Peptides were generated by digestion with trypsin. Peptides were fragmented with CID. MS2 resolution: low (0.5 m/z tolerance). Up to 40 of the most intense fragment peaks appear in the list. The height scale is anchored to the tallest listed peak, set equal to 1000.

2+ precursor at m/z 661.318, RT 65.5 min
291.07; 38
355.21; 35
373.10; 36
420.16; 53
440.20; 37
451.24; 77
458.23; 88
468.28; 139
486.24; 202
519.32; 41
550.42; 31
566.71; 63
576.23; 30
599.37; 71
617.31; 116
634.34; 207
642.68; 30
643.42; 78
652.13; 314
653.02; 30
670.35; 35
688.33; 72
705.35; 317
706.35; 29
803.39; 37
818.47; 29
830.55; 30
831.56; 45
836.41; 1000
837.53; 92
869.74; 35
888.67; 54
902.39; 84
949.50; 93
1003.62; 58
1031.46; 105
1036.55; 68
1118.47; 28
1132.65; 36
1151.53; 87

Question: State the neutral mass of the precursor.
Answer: 1320.621 Da, where the mass equals 2 times (m/z − 1.00728).

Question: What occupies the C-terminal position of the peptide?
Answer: Lysine, K.

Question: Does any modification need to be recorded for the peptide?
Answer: No, there is none to report.

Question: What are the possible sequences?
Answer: GLDSIMADVESGK, probability 0.99

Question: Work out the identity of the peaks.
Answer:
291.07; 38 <y3>
355.21; 35 <b4-H2O>
373.10; 36 <b4>
420.16; 53 <y4>
440.20; 37 <unknown>
451.24; 77 <unknown>
458.23; 88 <a5>
468.28; 139 <b5-H2O>
486.24; 202 <b5>
519.32; 41 <y5>
550.42; 31 <unknown>
566.71; 63 <unknown>
576.23; 30 <y11²⁺>
599.37; 71 <b6-H2O>
617.31; 116 <b6>
634.34; 207 <y6>
642.68; 30 <unknown>
643.42; 78 <unknown>
652.13; 314 <precursor-H2O²⁺>
653.02; 30 <unknown>
670.35; 35 <b7-H2O>
688.33; 72 <unknown>
705.35; 317 <y7>
706.35; 29 <y7 isotope>
803.39; 37 <b8>
818.47; 29 <y8-H2O>
830.55; 30 <unknown>
831.56; 45 <unknown>
836.41; 1000 <y8>
837.53; 92 <y8 isotope>
869.74; 35 <unknown>
888.67; 54 <unknown>
902.39; 84 <b9>
949.50; 93 <y9>
1003.62; 58 <unknown>
1031.46; 105 <b10>
1036.55; 68 <y10>
1118.47; 28 <b11>
1132.65; 36 <unknown>
1151.53; 87 <y11>

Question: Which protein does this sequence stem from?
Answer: Argininosuccinate lyase (argH, A0A1M5PM04, Butyrivibrio fibrisolvens), residues 62 to 74.

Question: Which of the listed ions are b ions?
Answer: b4, b5, b6, b8, b9, b10 and b11.

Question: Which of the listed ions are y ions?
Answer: y3, y4, y5, y6, y7, y8, y9, y10 and y11.

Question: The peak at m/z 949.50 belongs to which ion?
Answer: The peak at m/z 949.50 is assigned to y9, which represents the last 9 residues (IMADVESGK), charge 1+.